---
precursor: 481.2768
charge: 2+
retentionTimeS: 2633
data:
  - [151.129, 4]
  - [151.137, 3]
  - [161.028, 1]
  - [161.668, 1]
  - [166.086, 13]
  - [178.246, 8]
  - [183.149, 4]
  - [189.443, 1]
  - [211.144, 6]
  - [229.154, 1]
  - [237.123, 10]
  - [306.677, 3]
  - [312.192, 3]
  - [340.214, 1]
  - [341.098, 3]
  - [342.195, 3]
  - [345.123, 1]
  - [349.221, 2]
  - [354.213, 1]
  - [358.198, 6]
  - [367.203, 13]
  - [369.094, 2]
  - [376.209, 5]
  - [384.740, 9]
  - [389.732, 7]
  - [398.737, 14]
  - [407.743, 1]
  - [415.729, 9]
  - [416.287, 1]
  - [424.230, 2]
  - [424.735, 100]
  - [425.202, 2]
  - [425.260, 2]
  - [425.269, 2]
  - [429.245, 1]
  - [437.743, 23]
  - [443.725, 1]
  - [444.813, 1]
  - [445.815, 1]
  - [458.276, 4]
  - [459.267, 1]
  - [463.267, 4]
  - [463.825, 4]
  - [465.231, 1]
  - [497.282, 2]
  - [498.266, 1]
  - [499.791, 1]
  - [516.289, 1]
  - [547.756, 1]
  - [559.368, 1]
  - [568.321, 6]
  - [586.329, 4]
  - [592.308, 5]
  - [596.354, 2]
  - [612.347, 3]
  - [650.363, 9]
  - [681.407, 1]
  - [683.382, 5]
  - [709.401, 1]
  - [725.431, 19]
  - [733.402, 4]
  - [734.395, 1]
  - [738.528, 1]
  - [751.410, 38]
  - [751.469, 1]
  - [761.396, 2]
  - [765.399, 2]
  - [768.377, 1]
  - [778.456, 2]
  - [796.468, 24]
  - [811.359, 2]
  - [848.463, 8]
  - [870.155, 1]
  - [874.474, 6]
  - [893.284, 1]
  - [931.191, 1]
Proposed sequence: LPTGRSIAF
Confidence: confident
Alternatives: -
Modifications: none
Elemental formula: C44H72N12O12
Calculated monoisotopic mass: 960.5393 Da
Mass error: -0.2 ppm
Intensity explained: 66%
Bonds covered: 6 of 8
Protein: WD repeat-containing protein 11 (WDR11, Q9BZH6)
Position in protein: 552-560
Protein's organism: Homo sapiens
Neutral mass: 960.539 Da
Ion assignments: y1 +F 166.086 | y2 +A 237.123 | y6 650.363 | y7 +T 751.410 | y7 2+ 376.209 | y8 +P 848.463 | y8 2+ 424.735 | b2 +LP 211.144 | b3 +T 312.192 | b6 +GRS 612.347 | b6 2+ 306.677 | b7 +I 725.431 | b8 +A 796.468 | b8 2+ 398.737 | y7-H2O 733.402 | y7-H2O 2+ 367.203 | y8-H2O 2+ 415.729 | b7-H2O 2+ 354.213 | b8-H2O 778.456 | b8-H2O 2+ 389.732 | a2 183.149

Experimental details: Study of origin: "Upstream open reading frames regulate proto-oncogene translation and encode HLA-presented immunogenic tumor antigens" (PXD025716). Species of origin: Homo sapiens. Conditions of this sample: material: CD34-enriched hematopoietic progenitor cells from mobilized blood; clinical group: benign (no hematological malignancy); extract: HLA class I peptides (W6/32 immunoaffinity); method: nano-LC-MS/MS, Orbitrap Fusion Lumos, CID, positive. The peptides were measured without protease digestion. Which fragmentation method? CID.